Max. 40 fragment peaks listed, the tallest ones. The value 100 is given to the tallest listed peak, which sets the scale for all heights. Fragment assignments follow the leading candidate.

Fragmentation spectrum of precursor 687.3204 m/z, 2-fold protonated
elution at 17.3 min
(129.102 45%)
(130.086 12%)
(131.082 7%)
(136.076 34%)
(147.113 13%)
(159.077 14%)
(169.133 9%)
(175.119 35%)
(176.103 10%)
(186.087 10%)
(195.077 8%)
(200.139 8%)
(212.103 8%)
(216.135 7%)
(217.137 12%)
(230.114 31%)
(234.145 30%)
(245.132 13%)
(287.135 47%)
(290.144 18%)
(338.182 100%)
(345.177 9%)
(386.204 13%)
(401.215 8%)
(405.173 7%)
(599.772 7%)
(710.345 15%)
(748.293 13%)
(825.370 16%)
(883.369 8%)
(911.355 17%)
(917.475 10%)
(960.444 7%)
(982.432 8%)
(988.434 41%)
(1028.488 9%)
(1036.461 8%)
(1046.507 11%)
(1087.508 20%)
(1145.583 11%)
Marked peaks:
ion	m/z
a2+	131.082
imm. Y	136.076
b2+	159.077
y1+	175.119
GQ internal	186.087
b3+	287.135
y2+	338.182
b4+	386.204
y9-NH3++	599.772
y5+	710.345
y6+	825.370
y7+	988.434
b9+	1036.461
y8+	1087.508
Interpretation: TGQVYDEKDYR 99%
Molecular formula: C59H88N16O22
Calculated mass: 1372.6259 Da
Error: +0.2 ppm
Explained intensity: 52%
Backbone bonds with an ion: 7 of 10
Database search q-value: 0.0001
Taxon: Mus musculus
Neutral mass: 1372.626 Da
Specificity: one end was not made by the enzyme
Residues the ladder does not order: T1-G2, E7-D9

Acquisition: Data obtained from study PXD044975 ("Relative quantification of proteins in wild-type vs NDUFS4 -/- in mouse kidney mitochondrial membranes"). The sample is from Mus musculus. Recorded for this sample: material: kidney mitochondrial membranes; genotype: Ndufs4 knockout (-/-); health: Leigh syndrome model; time: age 4-5 weeks. For digestion, trypsin was used. Which instrument and fragmentation? Q Exactive HF and HCD.